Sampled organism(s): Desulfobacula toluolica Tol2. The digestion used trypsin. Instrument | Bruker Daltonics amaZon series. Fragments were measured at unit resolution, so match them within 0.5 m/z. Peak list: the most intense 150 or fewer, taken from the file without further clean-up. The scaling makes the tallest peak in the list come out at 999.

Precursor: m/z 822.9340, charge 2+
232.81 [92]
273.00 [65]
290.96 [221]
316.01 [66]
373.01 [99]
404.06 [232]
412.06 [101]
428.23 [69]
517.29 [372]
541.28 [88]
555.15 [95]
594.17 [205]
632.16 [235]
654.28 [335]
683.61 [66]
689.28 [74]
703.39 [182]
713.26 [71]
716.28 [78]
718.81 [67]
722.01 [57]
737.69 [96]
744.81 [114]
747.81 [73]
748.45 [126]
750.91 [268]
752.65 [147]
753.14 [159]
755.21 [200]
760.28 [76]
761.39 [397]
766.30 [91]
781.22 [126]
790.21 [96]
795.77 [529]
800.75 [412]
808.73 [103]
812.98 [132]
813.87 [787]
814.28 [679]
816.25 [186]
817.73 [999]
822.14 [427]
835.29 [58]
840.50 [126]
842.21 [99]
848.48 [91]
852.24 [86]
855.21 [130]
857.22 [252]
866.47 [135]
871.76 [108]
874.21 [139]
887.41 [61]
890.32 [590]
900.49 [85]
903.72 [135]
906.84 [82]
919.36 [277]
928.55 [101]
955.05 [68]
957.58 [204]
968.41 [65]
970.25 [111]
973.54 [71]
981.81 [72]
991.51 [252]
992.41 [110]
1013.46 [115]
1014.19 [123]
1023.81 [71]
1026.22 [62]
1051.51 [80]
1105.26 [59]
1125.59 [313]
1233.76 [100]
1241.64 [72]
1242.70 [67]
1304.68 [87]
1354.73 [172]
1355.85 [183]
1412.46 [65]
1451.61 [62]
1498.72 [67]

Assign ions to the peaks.
prec-H2O++ (813.87), y8 (890.32), y7 (761.39), y5 (517.29), b7 (654.28), y9 (991.51), y6 (632.16), y4 (404.06), y3 (290.96), b8 (755.21), b13 13C (1355.85), b13 (1354.73), b9-H2O (866.47), b10 (1013.46), y9 13C (992.41), b5 (412.06), y11 (1233.76), b6 (541.28), y12 (1304.68), b12 (1241.64), y9-H2O (973.54), b12 13C (1242.70), y3-H2O (273.00)

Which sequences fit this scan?
AGLVAELTEEDLLGSK
Probability: 99%

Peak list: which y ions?
y3, y4, y5, y6, y7, y8, y9, y11 and y12.

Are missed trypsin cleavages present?
It has none.